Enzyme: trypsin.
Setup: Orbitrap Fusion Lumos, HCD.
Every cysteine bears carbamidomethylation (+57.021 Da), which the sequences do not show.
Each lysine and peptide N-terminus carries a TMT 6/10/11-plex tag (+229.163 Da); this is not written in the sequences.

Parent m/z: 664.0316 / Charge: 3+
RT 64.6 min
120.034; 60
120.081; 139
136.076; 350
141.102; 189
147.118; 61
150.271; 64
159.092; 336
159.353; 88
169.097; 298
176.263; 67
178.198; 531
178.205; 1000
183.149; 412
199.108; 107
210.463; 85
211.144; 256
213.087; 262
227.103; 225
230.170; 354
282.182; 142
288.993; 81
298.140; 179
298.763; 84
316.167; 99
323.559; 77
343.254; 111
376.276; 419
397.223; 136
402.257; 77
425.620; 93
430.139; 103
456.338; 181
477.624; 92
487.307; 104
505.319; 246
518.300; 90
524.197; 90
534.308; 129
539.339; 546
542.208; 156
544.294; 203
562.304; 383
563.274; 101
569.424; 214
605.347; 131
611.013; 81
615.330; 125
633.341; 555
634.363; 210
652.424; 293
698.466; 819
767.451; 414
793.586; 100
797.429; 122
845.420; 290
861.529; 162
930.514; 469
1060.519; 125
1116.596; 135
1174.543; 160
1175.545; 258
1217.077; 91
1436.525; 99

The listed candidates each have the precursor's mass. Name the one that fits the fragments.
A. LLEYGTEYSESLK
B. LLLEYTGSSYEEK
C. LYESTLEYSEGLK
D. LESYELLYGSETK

(B)

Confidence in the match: 0.99
What each peak is: b4 at 698.466 | y1 at 376.276 | whole tag at 230.170 | Imm-Y at 136.076 | y2 at 505.319 | b3 at 569.424 | y3 at 634.363 | b2 at 456.338 | b5 at 861.529 | y4 at 797.429 | b1 at 343.254 | y2-H2O at 487.307